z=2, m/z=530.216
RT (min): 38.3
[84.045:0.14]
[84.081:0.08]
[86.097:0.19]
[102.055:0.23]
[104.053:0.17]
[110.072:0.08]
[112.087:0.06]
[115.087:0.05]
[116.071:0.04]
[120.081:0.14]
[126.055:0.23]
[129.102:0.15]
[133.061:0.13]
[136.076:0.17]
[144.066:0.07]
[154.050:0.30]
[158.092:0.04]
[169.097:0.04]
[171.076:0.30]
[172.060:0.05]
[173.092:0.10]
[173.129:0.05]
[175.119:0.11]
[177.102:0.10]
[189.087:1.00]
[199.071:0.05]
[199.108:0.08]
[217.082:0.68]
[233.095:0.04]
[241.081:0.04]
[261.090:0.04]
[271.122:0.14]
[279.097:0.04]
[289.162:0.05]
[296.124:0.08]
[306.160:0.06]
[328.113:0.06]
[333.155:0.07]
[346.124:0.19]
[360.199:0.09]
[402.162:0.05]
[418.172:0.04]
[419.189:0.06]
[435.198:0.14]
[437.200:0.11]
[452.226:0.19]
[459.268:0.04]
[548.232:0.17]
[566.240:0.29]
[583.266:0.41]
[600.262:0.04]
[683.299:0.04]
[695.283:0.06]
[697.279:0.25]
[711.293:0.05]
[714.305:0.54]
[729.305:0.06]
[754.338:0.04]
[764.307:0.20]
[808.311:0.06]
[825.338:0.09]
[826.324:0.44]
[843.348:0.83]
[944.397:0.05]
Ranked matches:
  SEEMMRYN [very high, 99%]
Chemical formula: C42H66N12O16S2 | Calculated mass: 1058.4161 Da | Intensity explained: 67% | Backbone bonds with an ion: 6 of 7 | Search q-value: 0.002 | Observed mass: 1058.417 Da | Stretches of unproven order: S1-E2
Identified fragments:
[84.045:0.14] <immonium E-H2O>
[84.081:0.08] <?>
[86.097:0.19] <?>
[102.055:0.23] <immonium E>
[104.053:0.17] <immonium M>
[110.072:0.08] <?>
[112.087:0.06] <immonium R-NH3>
[115.087:0.05] <?>
[116.071:0.04] <?>
[120.081:0.14] <?>
[126.055:0.23] <?>
[129.102:0.15] <?>
[133.061:0.13] <y1>
[136.076:0.17] <immonium Y>
[144.066:0.07] <?>
[154.050:0.30] <?>
[158.092:0.04] <?>
[169.097:0.04] <?>
[171.076:0.30] <?>
[172.060:0.05] <?>
[173.092:0.10] <?>
[173.129:0.05] <?>
[175.119:0.11] <?>
[177.102:0.10] <?>
[189.087:1.00] <a2>
[199.071:0.05] <b2-H2O>
[199.108:0.08] <?>
[217.082:0.68] <b2>
[233.095:0.04] <internal-EM-CO>
[241.081:0.04] <?>
[261.090:0.04] <internal-EM>
[271.122:0.14] <?>
[279.097:0.04] <y2-NH3>
[289.162:0.05] <?>
[296.124:0.08] <y2>
[306.160:0.06] <?>
[328.113:0.06] <b3-H2O>
[333.155:0.07] <?>
[346.124:0.19] <b3>
[360.199:0.09] <?>
[402.162:0.05] <?>
[418.172:0.04] <?>
[419.189:0.06] <internal-MMR>
[435.198:0.14] <y3-NH3>
[437.200:0.11] <?>
[452.226:0.19] <y3>
[459.268:0.04] <?>
[548.232:0.17] <internal-EMMR>
[566.240:0.29] <y4-NH3>
[583.266:0.41] <y4>
[600.262:0.04] <?>
[683.299:0.04] <?>
[695.283:0.06] <?>
[697.279:0.25] <y5-NH3>
[711.293:0.05] <?>
[714.305:0.54] <y5>
[729.305:0.06] <?>
[754.338:0.04] <?>
[764.307:0.20] <b6>
[808.311:0.06] <?>
[825.338:0.09] <y6-H2O>
[826.324:0.44] <y6-NH3>
[843.348:0.83] <y6>
[944.397:0.05] <?>

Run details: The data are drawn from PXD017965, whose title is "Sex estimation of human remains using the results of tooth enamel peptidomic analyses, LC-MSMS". The sample was obtained from Homo sapiens. No digest: the peptides were measured without adding a protease. MS used: Q Exactive.